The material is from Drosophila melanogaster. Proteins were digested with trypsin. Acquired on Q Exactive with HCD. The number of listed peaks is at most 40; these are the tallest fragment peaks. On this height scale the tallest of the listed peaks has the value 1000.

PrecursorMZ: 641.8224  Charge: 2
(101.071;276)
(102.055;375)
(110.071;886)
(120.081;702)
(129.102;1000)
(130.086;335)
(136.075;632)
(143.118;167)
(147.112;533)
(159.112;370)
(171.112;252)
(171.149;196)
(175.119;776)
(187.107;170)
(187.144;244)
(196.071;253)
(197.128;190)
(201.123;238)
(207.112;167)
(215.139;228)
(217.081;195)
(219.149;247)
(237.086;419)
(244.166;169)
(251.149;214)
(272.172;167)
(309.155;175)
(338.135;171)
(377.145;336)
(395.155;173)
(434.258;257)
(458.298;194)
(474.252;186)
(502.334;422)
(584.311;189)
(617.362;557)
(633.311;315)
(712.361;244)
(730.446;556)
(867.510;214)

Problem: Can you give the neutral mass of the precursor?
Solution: 1281.630 Da. Working: subtract the proton mass 1.00728 from the m/z, then multiply by 2.

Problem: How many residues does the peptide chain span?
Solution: It has 11 residues.

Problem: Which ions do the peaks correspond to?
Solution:
102.055,immonium E
110.071,immonium H
175.119,y1
434.258,y7++
502.334,y4
584.311,y10++
617.362,y5
633.311,precursor-NH3++
730.446,y6
867.510,y7

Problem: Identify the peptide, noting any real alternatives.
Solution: DGENHLDTLLR (confidence 0.99)

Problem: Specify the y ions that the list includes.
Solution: y1, y4, y5, y6, y7 and y10.

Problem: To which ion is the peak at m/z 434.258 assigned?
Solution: Assignment for m/z 434.258: y7++, i.e. the last 7 residues (HLDTLLR), charge 2+.

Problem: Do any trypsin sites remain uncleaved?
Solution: Zero.

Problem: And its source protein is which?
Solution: Puromycin-sensitive aminopeptidase (Psa-RC, E8NH92), residues 859 to 869; the same sequence is also encoded elsewhere (other genes: 3).